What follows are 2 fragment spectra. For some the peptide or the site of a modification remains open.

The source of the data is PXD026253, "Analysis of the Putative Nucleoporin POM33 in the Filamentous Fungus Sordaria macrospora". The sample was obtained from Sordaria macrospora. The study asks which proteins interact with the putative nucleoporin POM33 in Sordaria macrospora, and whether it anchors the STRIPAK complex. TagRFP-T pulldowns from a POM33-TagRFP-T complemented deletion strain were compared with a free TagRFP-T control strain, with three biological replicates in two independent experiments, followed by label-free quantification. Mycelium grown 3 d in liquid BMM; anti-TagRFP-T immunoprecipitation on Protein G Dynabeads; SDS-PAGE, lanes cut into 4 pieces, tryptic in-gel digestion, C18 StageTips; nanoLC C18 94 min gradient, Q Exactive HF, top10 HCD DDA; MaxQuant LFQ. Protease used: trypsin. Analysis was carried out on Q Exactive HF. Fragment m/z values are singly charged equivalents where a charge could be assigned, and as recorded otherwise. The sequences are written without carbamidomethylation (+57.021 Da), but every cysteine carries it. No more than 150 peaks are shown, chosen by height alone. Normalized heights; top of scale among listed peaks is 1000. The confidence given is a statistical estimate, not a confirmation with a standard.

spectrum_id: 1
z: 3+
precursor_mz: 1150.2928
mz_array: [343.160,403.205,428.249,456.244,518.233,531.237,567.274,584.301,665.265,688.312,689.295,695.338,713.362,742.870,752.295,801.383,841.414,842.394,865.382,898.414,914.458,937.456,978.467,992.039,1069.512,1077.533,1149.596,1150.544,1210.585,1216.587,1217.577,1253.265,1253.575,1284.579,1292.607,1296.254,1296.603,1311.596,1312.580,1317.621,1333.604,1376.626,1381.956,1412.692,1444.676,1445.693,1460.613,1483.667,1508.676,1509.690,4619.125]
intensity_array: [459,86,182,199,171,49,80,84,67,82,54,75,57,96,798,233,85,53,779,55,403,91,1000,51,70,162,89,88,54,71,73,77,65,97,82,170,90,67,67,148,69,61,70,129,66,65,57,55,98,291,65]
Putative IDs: no peptide assigned

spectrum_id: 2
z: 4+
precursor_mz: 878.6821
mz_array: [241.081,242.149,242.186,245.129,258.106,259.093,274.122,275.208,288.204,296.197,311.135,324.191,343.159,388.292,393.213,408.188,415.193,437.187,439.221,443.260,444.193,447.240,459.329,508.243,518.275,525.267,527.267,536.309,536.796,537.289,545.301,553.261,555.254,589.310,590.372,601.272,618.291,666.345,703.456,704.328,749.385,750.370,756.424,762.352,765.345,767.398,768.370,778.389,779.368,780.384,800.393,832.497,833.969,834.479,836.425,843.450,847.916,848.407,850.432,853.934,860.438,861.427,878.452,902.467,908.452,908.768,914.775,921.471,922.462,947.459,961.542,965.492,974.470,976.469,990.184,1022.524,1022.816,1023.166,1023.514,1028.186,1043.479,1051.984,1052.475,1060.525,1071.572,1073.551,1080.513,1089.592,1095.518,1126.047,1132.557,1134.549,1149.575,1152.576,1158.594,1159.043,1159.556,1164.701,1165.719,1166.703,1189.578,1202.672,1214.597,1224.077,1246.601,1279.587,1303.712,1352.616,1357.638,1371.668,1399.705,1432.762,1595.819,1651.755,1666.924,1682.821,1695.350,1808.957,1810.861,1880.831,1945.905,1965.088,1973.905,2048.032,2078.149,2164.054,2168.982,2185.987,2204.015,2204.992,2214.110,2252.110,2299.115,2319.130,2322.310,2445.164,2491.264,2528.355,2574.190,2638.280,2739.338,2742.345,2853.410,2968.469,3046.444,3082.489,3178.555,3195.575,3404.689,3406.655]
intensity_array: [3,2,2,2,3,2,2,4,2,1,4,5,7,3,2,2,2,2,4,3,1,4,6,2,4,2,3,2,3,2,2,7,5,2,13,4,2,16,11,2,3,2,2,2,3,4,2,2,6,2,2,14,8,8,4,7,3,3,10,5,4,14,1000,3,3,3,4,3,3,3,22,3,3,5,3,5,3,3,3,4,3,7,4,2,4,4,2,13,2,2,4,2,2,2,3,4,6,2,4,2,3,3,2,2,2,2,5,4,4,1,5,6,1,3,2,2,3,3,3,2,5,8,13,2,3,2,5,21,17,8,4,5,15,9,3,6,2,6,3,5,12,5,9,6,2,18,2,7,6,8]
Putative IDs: {"(pyro)-QVLDNLTM(ox)EK(ac)SDLEMQYETLQEELMALKK": 0.75, "(pyro)-QVLDNLTMEK(ac)SDLEM(ox)QYETLQEELMALKK": 0.15}
Localization is not certain.
Explained peaks for the first candidate: 275.208: y2, 296.197: a3, 324.191: b3, 343.159: internal LDN, 388.292: y3, 439.221: b4, 459.329: y4, 525.267: a5, 536.309: y9-H2O++, 536.796: y9-NH3++, 537.289: y9-NH3++ iso1, 545.301: y9++, 553.261: b5, 590.372: y5, 666.345: b6, 703.456: y6, 749.385: b7-H2O, 750.370: b7-NH3, 767.398: b7, 832.497: y7, 850.432: b8-CH4SO, 853.934: y14-NH3++, 961.542: y8, 1043.479: b9, 1071.572: y9-H2O, 1089.592: y9, 1149.575: b10-CH4SO, 1202.672: y10, 1303.712: y11, 1432.762: y12, 1595.819: y13, 2299.115: y19